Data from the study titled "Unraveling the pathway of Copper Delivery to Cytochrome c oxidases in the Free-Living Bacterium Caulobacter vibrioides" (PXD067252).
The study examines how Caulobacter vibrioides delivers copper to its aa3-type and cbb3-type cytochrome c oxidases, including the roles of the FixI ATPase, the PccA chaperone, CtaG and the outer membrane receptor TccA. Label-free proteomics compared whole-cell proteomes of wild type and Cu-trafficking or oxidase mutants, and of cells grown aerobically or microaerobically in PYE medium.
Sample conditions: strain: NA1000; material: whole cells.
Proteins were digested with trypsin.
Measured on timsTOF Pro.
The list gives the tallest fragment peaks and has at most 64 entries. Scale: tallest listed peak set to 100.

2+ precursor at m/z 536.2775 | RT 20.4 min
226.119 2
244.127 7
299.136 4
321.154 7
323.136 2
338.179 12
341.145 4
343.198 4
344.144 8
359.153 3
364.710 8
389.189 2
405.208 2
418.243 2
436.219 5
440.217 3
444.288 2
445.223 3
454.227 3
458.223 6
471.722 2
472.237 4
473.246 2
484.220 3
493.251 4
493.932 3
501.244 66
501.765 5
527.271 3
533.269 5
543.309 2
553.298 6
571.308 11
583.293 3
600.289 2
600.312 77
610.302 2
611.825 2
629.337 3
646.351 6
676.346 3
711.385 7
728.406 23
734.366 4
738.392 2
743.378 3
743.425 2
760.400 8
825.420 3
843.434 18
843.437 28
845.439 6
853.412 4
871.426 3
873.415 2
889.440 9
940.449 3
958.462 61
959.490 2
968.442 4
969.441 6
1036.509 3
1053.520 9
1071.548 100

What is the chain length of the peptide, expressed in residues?
Number of residues: 8.

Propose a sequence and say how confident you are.
LDDKVYYR
How sure: 0.99

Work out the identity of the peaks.
int(DK) at 244.127; y2-NH3 at 321.154; y2 at 338.179; int(DKV) at 343.198; b3 at 344.144; int(DDK) at 359.153; y5++ at 364.710; b7-H2O++ at 440.217; b4-H2O at 454.227; int(DDKV) at 458.223; b4 at 472.237; y3-NH3 at 484.220; y3 at 501.244; precursor-H2O++ at 527.271; a5 at 543.309; b5-H2O at 553.298; b5 at 571.308; y4 at 600.312; y5-NH3 at 711.385; y5 at 728.406; b6 at 734.366; y6-H2O at 825.420; y6 at 843.437; y7-H2O at 940.449; y7 at 958.462; precursor at 1071.548

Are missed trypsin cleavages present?
1, namely after K4.

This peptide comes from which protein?
Large ribosomal subunit protein uL13 (rplM, A0A0H3C7X8), residues 71 to 78.

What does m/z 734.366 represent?
Ion: b6. m/z: 734.366. Corresponds to the first 6 residues (LDDKVY), charge 1+.

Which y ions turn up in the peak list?
y2, y3, y4, y5, y6 and y7.